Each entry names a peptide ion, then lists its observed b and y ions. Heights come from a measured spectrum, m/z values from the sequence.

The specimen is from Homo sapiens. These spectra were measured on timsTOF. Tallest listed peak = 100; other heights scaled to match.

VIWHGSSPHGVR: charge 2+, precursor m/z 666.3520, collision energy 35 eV
399.239 99 b3
767.383 100 b7
933.465 59 y9
1058.517 92 b10
1119.544 69 y10
1232.628 34 y11

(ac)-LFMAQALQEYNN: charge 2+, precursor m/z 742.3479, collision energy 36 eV
247.104 29 y2
303.170 74 b2
410.167 24 y3
434.211 37 b3
505.248 73 b4
539.210 22 y4
633.307 18 b5
667.268 18 y5
704.344 100 b6
780.352 14 y6
817.428 29 b7
851.389 25 y7
945.486 15 b8
979.448 35 y8
1050.485 25 y9
1074.529 46 b9
1181.526 31 y10

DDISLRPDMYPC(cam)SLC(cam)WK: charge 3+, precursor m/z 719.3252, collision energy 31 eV
231.061 27 b2
431.177 52 b4
475.715 66 y7++
493.223 32 y3
522.245 34 b9++
557.246 84 y8++
603.777 40 b10++
606.307 18 y4
652.303 35 b11++
693.339 30 y5
700.362 21 b6
728.807 48 y11++
732.318 34 b12++
806.857 34 y12++
853.370 54 y6
863.399 39 y13++
906.915 43 y14++
912.442 15 b8
950.422 100 y7
963.457 16 y15++
1043.483 51 b9
1206.546 26 b10
1303.599 28 b11

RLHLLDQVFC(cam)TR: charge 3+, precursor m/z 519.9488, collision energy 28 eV
260.671 100 b4++
292.136 24 y4++
317.213 72 b5++
374.727 77 b6++
407.251 60 b3
436.197 23 y3
438.756 73 b7++
488.290 78 b8++
520.335 24 b4
561.825 58 b9++
583.266 22 y4
633.419 33 b5
682.334 94 y5
701.369 76 y11++
748.446 62 b6
810.393 52 y6
876.505 40 b7
925.420 38 y7
975.573 64 b8
1038.504 42 y8

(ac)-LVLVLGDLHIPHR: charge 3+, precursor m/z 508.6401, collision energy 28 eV
255.170 22 b2
386.732 50 y6++
409.231 53 y3
467.323 100 b4
472.757 37 y8++
522.315 38 y4
529.299 37 y9++
578.833 60 y10++
635.375 59 y11++
659.374 53 y5
772.458 29 y6
944.506 48 y8
1057.590 60 y9

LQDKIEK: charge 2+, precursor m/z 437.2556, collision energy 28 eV
242.150 20 b2
276.155 40 y2
357.177 14 b3
389.239 15 y3
485.272 12 b4
517.334 74 y4
598.356 30 b5
632.361 100 y5
727.398 24 b6
760.420 76 y6

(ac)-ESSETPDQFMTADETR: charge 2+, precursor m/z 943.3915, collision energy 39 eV
346.124 100 b3
405.209 47 y3
475.167 75 b4
520.236 98 y4
576.215 81 b5
591.273 43 y5
692.321 51 y6
823.361 34 y7
916.353 80 b8
970.430 94 y8
1063.422 45 b9
1098.488 53 y9
1194.462 46 b10
1310.568 52 y11
1411.616 41 y12
1540.658 32 y13
1610.616 46 b14

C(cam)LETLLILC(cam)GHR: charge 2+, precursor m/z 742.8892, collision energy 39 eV
274.122 67 b2
312.178 72 y2
369.199 36 y3
403.165 83 b3
504.212 46 b4
529.230 24 y4
617.296 93 b5
642.314 75 y5
730.380 40 b6
755.398 97 y6
843.464 30 b7
868.482 53 y7
956.549 51 b8
981.566 100 y8
1082.614 55 y9
1211.656 84 y10
1324.741 25 y11

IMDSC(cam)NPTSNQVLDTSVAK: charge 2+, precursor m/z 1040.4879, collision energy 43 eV
447.191 100 b4
607.221 92 b5
620.325 31 y6
721.264 64 b6
733.409 59 y7
960.536 59 y9
1161.611 78 y11

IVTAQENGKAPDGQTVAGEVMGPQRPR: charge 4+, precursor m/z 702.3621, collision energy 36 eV
213.160 34 b2
272.172 41 y2
470.761 100 y8++
563.793 49 y10++
599.311 38 y11++
699.370 40 y13++
705.355 31 b14++
763.399 84 y14++
791.910 36 y15++
849.423 60 y16++
897.949 83 y17++
933.468 16 y18++
933.963 37 b19++
997.515 38 y19++
1012.542 42 b10
1026.026 58 y20++

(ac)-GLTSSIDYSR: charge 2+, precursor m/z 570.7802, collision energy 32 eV
425.214 28 y3
488.235 24 b5
540.241 44 y4
601.319 19 b6
653.325 42 y5
740.357 28 y6
827.389 100 y7
928.437 27 y8
1041.521 21 y9

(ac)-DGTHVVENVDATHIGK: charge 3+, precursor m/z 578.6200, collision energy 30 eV
317.218 36 y3
447.701 91 b8++
453.173 53 b4
454.277 64 y4
542.275 30 y10++
552.241 35 b5
554.749 90 b10++
555.325 90 y5
626.362 34 y6
641.344 46 y12++
651.310 74 b6
741.389 49 y7
780.352 100 b7
794.374 57 b15++
840.457 51 y8
894.395 66 b8
954.500 30 y9
993.464 24 b9
1108.491 35 b10

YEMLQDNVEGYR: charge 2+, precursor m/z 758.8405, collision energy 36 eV
293.113 100 b2
338.182 31 y2
395.204 37 y3
424.154 65 b3
524.246 32 y4
537.238 31 b4
623.315 17 y5
665.296 21 b5
737.358 29 y6
780.323 15 b6
852.385 30 y7
894.366 18 b7
980.443 31 y8
993.435 12 b8
1093.527 52 y9
1179.499 17 b10
1224.568 12 y10